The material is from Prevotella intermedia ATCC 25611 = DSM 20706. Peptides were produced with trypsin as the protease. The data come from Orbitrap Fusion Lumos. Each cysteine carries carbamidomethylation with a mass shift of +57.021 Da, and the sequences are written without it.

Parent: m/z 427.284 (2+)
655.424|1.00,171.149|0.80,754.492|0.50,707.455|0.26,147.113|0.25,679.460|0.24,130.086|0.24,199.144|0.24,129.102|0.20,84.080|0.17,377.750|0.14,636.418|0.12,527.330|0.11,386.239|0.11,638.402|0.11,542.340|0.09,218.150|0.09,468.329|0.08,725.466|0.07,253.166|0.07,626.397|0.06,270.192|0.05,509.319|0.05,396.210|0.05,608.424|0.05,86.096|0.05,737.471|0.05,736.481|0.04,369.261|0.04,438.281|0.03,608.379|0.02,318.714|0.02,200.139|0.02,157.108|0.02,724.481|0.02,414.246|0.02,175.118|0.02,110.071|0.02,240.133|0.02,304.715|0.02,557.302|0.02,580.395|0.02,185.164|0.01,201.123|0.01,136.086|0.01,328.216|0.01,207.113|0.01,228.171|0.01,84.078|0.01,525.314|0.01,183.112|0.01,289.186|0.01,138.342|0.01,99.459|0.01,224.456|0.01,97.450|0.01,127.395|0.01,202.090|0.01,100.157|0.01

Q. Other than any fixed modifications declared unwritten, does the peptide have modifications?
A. The answer is no.

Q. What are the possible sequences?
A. VVLRPAAK
Match confidence: confident

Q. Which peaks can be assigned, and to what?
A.
- 84.080: imm. K-NH3
- 86.096: imm. L/I
- 129.102: y(1)-H2O
- 130.086: y(1)-NH3
- 147.113: y(1)
- 171.149: a(2)
- 199.144: b(2)
- 200.139: y(2)-H2O
- 201.123: y(2)-NH3
- 218.150: y(2)
- 240.133: internal PAA
- 270.192: internal LR
- 289.186: y(3)
- 318.714: b(6)²⁺
- 328.216: y(6)²⁺
- 369.261: internal VLR
- 377.750: y(7)²⁺
- 386.239: y(4)
- 438.281: internal LRPA
- 468.329: b(4)
- 525.314: y(5)-NH3
- 542.340: y(5)
- 608.424: a(6)
- 636.418: b(6)
- 638.402: y(6)-NH3
- 655.424: y(6)
- 679.460: a(7)
- 707.455: b(7)
- 737.471: y(7)-NH3
- 754.492: y(7)

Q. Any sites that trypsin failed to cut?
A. Missed cleavages: none.

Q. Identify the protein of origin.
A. Formate--tetrahydrofolate ligase (fhs, A0A2D3NBK1), residues 461 to 468.

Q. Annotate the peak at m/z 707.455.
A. At m/z 707.455: b(7), corresponding to the first 7 residues (VVLRPAA), charge 1+.

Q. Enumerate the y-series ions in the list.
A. y1, y2, y3, y4, y5, y6 and y7.